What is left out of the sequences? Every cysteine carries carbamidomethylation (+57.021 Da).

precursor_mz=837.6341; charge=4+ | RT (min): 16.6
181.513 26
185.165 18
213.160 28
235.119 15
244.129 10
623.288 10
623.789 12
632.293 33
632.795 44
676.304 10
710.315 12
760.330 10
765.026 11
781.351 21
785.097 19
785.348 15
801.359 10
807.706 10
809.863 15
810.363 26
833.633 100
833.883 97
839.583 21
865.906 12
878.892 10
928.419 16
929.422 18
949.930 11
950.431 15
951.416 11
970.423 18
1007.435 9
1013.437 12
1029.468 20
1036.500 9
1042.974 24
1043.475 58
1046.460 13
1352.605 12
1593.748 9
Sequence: VLVEGHEDDLDEVAAHPEEPHTFATACSSGK (confidence 90%)
Molecular formula: C142H215N39O53S
Calculated mass: 3346.5048 Da
Error: +0.7 ppm
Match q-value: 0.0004
Source protein: EML-like second beta-propeller domain-containing protein (CHLRE_06g303400v5, A0A2K3DR49)
Protein positions: 1115-1145
Residues the ladder does not order: V1-L2, V3-E12, V13-H16, P17-E19, P20-H21, T25-K31
Matched peaks:
  185.165 a2
  213.160 b2
  244.129 internal ATA
  623.288 y12-H2O++
  623.789 y12-H2O++ iso1
  632.293 y12++
  632.795 y12++ iso1
  676.304 b12++
  710.315 y7
  781.351 y8
  809.863 y15++
  810.363 y15++ iso1
  928.419 y9
  929.422 y9 iso1
  1029.468 y10
  1042.974 b19++
  1043.475 b19++ iso1

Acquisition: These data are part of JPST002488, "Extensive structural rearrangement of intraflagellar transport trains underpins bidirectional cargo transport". The analysed material came from Chlamydomonas reinhardtii. Sample details: strain: CC-4422 (dhc1b-3, mt+); genotype: dhc1b-3 temperature-sensitive dynein-2 heavy chain mutant; material: cilia; treatment: 34 °C for 10 hours, in situ DSSO cross-linking; medium: Tris-acetate-phosphate (TAP); extract: DSSO cross-linked peptides, size exclusion chromatography fraction; fraction: SEC A4. Proteolytic enzyme: trypsin. Acquired on Orbitrap Eclipse.